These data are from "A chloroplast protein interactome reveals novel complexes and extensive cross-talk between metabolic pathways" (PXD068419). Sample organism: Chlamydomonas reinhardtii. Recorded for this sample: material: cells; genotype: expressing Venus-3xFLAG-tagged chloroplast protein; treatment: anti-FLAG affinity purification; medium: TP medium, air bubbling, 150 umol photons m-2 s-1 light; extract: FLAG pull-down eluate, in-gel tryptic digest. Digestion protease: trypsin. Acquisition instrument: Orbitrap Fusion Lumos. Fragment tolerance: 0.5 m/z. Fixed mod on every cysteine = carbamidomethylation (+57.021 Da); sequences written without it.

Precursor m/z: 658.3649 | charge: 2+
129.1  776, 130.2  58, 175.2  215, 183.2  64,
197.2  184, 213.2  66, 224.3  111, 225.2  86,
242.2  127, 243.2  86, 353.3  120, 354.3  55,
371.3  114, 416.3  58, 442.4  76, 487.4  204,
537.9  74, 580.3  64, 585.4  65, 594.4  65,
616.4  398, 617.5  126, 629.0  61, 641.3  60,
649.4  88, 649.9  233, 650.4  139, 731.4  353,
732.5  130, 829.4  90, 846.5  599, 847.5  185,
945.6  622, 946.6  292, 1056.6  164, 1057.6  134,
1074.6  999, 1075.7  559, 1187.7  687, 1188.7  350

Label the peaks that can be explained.
175.2 (y(1)), 224.3 (b(2)-H2O), 242.2 (b(2)), 353.3 (b(3)-H2O), 371.3 (b(3)), 416.3 (y(3)), 442.4 (a(4)), 487.4 (y(4)), 537.9 (y(9)++), 585.4 (b(5)), 594.4 (y(10)++), 616.4 (y(5)), 617.5 (y(5) isotope), 649.4 (p-H2O++), 731.4 (y(6)), 732.5 (y(6) isotope), 829.4 (b(7)), 846.5 (y(7)), 847.5 (y(7) isotope), 945.6 (y(8)), 946.6 (y(8) isotope), 1056.6 (y(9)-H2O), 1057.6 (y(9)-H2O isotope), 1074.6 (y(9)), 1075.7 (y(9) isotope), 1187.7 (y(10)), 1188.7 (y(10) isotope)

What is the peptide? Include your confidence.
KLEVDDEAKLR
Posterior probability: 0.99
Also possible: none in contention

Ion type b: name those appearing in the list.
b2, b3, b5 and b7.

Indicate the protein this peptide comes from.
40S ribosomal protein S6 (CHLRE_09g400650v5, A8J1G8), residues 15 to 25.